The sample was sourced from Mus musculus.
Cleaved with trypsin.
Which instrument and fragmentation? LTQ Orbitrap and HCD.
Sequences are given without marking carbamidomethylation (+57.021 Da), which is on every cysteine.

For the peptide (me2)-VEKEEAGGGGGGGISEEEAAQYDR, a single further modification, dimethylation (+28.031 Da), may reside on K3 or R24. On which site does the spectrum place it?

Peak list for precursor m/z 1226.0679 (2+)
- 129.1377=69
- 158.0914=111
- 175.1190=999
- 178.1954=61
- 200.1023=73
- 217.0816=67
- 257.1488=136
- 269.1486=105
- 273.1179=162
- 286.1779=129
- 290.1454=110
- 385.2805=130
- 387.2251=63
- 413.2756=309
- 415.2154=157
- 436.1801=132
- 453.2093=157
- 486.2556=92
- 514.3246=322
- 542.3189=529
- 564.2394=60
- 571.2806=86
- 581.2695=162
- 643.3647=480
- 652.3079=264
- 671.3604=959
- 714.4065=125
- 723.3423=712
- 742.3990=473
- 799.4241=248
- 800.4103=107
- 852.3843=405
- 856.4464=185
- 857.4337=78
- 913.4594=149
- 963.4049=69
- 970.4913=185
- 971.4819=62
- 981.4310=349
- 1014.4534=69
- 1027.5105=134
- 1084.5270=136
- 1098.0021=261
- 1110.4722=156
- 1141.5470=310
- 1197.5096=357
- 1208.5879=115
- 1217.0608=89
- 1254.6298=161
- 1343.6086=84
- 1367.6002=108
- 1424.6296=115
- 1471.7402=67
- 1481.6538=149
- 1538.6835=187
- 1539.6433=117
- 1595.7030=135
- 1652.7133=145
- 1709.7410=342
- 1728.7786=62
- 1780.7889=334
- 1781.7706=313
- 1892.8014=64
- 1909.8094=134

The modification is assigned to K3: (me2)-VEK(me2)EEAGGGGGGGISEEEAAQYDR. y1 at 175.1190, b5 at 671.3604 and y6 at 723.3423 can be explained by K3 but not by R24.

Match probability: 0.90
Peak identities:
y1	175.1190
y2	290.1454
y3	453.2093
y4	581.2695
y5	652.3079
y6	723.3423
y7	852.3843
y8	981.4310
y9	1110.4722
y10	1197.5096
y12	1367.6002
y13	1424.6296
y14	1481.6538
y15	1538.6835
y16	1595.7030
y17	1652.7133
y18	1709.7410
y19	1780.7889
y20	1909.8094
y22^2	1098.0021
b2	257.1488
b3	413.2756
b4	542.3189
b5	671.3604
b6	742.3990
b7	799.4241
b8	856.4464
b9	913.4594
b10	970.4913
b11	1027.5105
b12	1084.5270
b13	1141.5470
b13^2	571.2806
b14	1254.6298
b18	1728.7786
y1-NH3	158.0914
y2-NH3	273.1179
y3-NH3	436.1801
y4-NH3	564.2394
y8-H2O	963.4049
y20-NH3	1892.8014
a3	385.2805
a4	514.3246
a5	643.3647
a6	714.4065
precursor-H2O^2	1217.0608
internal-AQ	200.1023
internal-SE	217.0816
internal-EK(me2)	286.1779
internal-K(me2)EEA	486.2556